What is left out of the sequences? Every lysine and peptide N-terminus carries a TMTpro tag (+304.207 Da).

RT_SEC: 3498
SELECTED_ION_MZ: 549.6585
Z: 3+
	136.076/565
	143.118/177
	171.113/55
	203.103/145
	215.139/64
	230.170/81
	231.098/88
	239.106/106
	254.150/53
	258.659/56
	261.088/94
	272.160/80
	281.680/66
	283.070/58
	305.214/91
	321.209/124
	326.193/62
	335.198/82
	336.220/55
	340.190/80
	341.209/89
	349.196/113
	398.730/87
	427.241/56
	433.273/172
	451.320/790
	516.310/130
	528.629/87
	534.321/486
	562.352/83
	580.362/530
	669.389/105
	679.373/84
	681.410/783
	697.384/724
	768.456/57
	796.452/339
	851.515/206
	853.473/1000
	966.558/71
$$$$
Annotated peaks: 136.076 = imm(Y), 143.118 = internal GI-CO, 171.113 = internal GI, 203.103 = internal TE-CO, 215.139 = internal IT, 231.098 = internal TE, 254.150 = internal GIT-H2O, 272.160 = internal GIT, 281.680 = y2-H2O(2+), 305.214 = cleaved tag, 341.209 = y3(2+), 433.273 = b1, 451.320 = y1, 516.310 = b2-H2O, 534.321 = b2, 562.352 = y2-H2O, 580.362 = y2, 669.389 = a3, 679.373 = b3-H2O, 681.410 = y3, 697.384 = b3, 768.456 = a4, 796.452 = b4, 851.515 = y5, 853.473 = b5, 966.558 = b6
Top candidate: QTYVGITEK
Estimated confidence: 99%
Not ruled out: nothing close
Modifications: only the fixed ones
Formula: C62[13C]14H125N13[15N]4O22
Matched intensity: 86%
Cleavages seen: 8 of 8
Measured neutral mass: 1645.954 Da
Peptide ends: one end was not made by the enzyme

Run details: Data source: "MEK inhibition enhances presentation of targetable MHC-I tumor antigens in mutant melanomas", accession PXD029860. Derived from Homo sapiens. Experimental condition: strain: IPC-298; material: melanoma cells. Digest: trypsin. Instrument = Orbitrap Exploris 480; fragmentation = HCD.